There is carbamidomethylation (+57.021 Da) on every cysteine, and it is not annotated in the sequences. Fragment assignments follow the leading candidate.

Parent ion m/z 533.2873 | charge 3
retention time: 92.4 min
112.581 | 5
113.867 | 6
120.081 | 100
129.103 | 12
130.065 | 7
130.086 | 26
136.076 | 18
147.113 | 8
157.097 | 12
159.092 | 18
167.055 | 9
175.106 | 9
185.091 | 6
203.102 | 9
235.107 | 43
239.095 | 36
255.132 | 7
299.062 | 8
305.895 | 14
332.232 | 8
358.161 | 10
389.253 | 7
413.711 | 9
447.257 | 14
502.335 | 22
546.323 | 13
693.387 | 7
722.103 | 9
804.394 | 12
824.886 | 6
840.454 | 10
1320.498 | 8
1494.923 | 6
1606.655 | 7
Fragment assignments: y1 +K (147.113), y3 +GK (332.232), y4 +N(+0.98) (447.257), y5 +V (546.323), y6 +F (693.387), y7 +F (840.454), b2 +TT (203.102), y1-18 (129.103), y1-17 (130.086), b2-18 (185.091), a2 (175.106), int(DEL) (358.161), immonium F (120.081)
Best candidate: TTVDELVFFVN(+0.98)GKK, 98%
PTMs: deamidation on N11
Molecular formula: C74H116N16O23
Theoretical neutral mass: 1596.8399 Da
Precursor mass error: +0.1 ppm
Matched intensity: 47%
Backbone bonds with an ion: 7 of 13
Measured neutral mass: 1596.840 Da

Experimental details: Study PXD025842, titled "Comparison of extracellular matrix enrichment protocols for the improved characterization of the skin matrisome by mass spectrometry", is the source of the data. The analysed material came from Mus musculus. Recorded for this sample: material: back skin; extract: enzymatic decellularization (phospholipase A2). enzyme=trypsin. What were the spectra measured on? Q Exactive HF.